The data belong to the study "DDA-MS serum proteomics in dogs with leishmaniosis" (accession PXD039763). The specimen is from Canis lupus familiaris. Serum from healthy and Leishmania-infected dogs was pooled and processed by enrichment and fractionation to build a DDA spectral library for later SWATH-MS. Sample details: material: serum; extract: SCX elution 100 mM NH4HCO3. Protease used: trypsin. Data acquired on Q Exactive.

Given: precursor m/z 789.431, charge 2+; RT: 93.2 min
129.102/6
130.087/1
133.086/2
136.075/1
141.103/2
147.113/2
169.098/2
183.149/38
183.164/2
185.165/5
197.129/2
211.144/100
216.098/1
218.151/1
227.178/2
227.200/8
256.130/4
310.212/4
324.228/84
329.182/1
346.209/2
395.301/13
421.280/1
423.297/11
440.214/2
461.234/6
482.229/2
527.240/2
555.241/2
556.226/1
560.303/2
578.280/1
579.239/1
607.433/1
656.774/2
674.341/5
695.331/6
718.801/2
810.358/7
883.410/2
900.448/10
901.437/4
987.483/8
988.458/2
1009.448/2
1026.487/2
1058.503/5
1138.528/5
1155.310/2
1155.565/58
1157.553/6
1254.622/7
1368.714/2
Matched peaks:
mz,ion
147.113,y1 +K
218.151,y2 +A
346.209,y3 +Q
461.234,y4 +D
560.303,y5 +V
674.341,y6 +N
900.448,y8 +PE
987.483,y9 +S
1058.503,y10 +A
1155.565,y11 +P
578.280,y11(2+)
1254.622,y12 +V
211.144,b2 +PL
324.228,b3 +L
423.297,b4 +V
129.102,y1-H2O
130.087,y1-NH3
329.182,y3-NH3
883.410,y8-NH3
1138.528,y11-NH3
183.149,a2
395.301,a4
141.103,int(PA-CO)
169.098,int(PA)
197.129,int(VP)
256.130,int(PAS)
310.212,int(LVP)
440.214,int(PENV)
555.241,int(PENVD)
Call: PLLVPASPENVDQAK
How sure: almost certain
Other possibilities: none in contention
Formula: C70H116N18O23 | Calculated mass: 1576.8461 Da | Backbone bonds with an ion: 12 of 14 | Protein match: Inter-alpha-trypsin inhibitor heavy chain 4 (ITIH4, A0A8C0M760) | Organism: Canis lupus | Observed mass: 1576.847 Da | Residues whose order the peaks leave open: P1-L2, P8-E9